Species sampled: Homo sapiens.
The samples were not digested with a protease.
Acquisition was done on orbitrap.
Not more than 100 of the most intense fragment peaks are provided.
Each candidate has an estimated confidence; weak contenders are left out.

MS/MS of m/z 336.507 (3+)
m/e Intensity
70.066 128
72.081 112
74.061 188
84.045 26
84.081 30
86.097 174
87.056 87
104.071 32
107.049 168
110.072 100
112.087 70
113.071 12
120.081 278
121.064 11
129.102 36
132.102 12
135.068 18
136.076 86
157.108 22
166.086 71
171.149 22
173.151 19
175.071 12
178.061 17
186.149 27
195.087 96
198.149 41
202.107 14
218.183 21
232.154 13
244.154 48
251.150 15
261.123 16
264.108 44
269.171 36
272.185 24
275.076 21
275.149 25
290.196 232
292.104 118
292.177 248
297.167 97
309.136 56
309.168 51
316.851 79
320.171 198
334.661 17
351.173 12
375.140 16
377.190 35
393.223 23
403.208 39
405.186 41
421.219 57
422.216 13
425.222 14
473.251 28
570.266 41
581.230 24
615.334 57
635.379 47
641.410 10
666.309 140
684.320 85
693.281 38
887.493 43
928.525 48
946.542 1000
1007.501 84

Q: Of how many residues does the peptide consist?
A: Its length is 8 residues.

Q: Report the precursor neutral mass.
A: It is 1006.499 Da, since (m/z − 1.00728) × 3 gives that value.

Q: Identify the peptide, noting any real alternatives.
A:
1. RYTNGHLF, 98%

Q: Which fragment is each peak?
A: 74.061 immonium T; 86.097 immonium L/I; 87.056 immonium N; 110.072 immonium H; 112.087 immonium R-NH3; 120.081 immonium F; 136.076 immonium Y; 166.086 y1; 202.107 b3-H2O++; 292.177 a2; 320.171 b2; 393.223 a3; 403.208 b3-H2O; 421.219 b3; 422.216 internal NGHL; 473.251 y4; 570.266 y5-NH3; 1007.501 precursor

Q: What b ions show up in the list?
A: b2 and b3.

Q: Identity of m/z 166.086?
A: m/z 166.086, ion y1, the last residue (F), charge 1+.